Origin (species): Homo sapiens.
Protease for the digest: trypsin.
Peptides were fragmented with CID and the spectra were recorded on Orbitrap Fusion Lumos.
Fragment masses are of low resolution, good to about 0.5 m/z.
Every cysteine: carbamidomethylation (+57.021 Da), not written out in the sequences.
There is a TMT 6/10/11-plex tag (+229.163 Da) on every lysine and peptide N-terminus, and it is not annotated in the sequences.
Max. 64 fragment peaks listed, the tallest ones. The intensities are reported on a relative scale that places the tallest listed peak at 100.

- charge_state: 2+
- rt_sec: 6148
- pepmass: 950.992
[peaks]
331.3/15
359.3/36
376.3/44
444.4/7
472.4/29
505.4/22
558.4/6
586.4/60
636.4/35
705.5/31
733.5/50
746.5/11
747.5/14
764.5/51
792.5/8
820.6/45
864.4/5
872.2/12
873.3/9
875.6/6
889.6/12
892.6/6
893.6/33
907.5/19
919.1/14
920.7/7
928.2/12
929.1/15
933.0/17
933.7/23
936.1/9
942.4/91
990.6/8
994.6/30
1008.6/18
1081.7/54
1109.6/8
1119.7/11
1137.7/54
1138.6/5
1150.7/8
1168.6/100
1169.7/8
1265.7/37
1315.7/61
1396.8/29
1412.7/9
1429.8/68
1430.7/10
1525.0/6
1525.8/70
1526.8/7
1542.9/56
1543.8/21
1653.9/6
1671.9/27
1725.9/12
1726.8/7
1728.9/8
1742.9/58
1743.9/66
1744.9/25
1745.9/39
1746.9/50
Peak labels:
* 376.3 = y1
* 505.4 = y2
* 636.4 = y3
* 764.5 = y4
* 893.6 = y5
* 994.6 = y6
* 1081.7 = y7
* 1168.6 = y8
* 1315.7 = y9
* 1429.8 = y10
* 1542.9 = y11
* 359.3 = b1
* 472.4 = b2
* 586.4 = b3
* 733.5 = b4
* 820.6 = b5
* 907.5 = b6
* 1008.6 = b7
* 1137.7 = b8
* 1265.7 = b9
* 1396.8 = b10
* 1525.8 = b11
* 746.5 = y4-H2O
* 747.5 = y4-NH3
* 875.6 = y5-H2O
* 1150.7 = y8-H2O
* 1412.7 = y10-NH3
* 1525.0 = y11-H2O
* 889.6 = b6-H2O
* 990.6 = b7-H2O
* 1119.7 = b8-H2O
* 331.3 = a1
* 444.4 = a2
* 558.4 = a3
* 705.5 = a4
* 792.5 = a5
* 1109.6 = a8
* 942.4 = parent-H2O++
* 1138.6 = b8 M+1
* 1169.7 = y8 M+1
* 1430.7 = y10 M+1
* 1526.8 = b11 M+1
* 1543.8 = y11 M+1
Sequences that fit:
- ELNFSSTEQMEK (prob. 99%)
PTMs: only the fixed ones; Formula: C76[13C]8H135N17[15N]2O28S; Theoretical neutral mass: 1899.9654 Da; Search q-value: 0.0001; Stretches of unproven order: none